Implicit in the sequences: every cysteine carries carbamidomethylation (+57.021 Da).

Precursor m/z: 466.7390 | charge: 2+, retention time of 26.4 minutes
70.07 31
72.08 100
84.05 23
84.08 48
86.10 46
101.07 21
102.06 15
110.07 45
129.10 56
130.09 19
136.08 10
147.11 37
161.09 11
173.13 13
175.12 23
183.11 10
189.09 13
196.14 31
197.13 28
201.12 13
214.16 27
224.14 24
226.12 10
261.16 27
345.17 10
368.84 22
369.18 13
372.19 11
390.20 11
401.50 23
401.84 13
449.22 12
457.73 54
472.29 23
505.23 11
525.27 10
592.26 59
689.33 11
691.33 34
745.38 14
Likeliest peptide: QLVSDENK
Conf.: high, 99%
PTMs: none
Elemental formula: C38H65N11O16
Theoretical neutral mass: 931.4611 Da
Precursor error: +2.5 ppm
Backbone bonds with an ion: 6 of 7
Taxon: Mus musculus
Order not fixed by the main ion series: Q1-L2
Ion assignments:
70.07 31 unknown
72.08 100 imm(V)
84.05 23 imm(E-H2O)
84.08 48 imm(K-NH3)
86.10 46 imm(L/I)
101.07 21 a(1)
102.06 15 imm(E)
110.07 45 unknown
129.10 56 y(1)-H2O
130.09 19 y(1)-NH3
136.08 10 unknown
147.11 37 y(1)
161.09 11 unknown
173.13 13 unknown
175.12 23 unknown
183.11 10 unknown
189.09 13 unknown
196.14 31 unknown
197.13 28 unknown
201.12 13 unknown
214.16 27 a(2)
224.14 24 b(2)-H2O
226.12 10 unknown
261.16 27 y(2)
345.17 10 unknown
368.84 22 unknown
369.18 13 unknown
372.19 11 y(3)-H2O
390.20 11 y(3)
401.50 23 unknown
401.84 13 unknown
449.22 12 unknown
457.73 54 parent-H2O^2+
472.29 23 unknown
505.23 11 y(4)
525.27 10 b(5)-H2O
592.26 59 y(5)
689.33 11 unknown
691.33 34 y(6)
745.38 14 unknown

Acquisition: The sample under study is from Mus musculus. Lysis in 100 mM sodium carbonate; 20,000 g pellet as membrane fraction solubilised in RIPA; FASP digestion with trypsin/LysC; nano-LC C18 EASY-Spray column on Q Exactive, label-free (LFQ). Recorded for this sample: strain: EMT6; tumor type: breast cancer; extract: membrane-enriched fraction. Digestion: trypsin. Mass spectrometer Q Exactive, fragmentation HCD.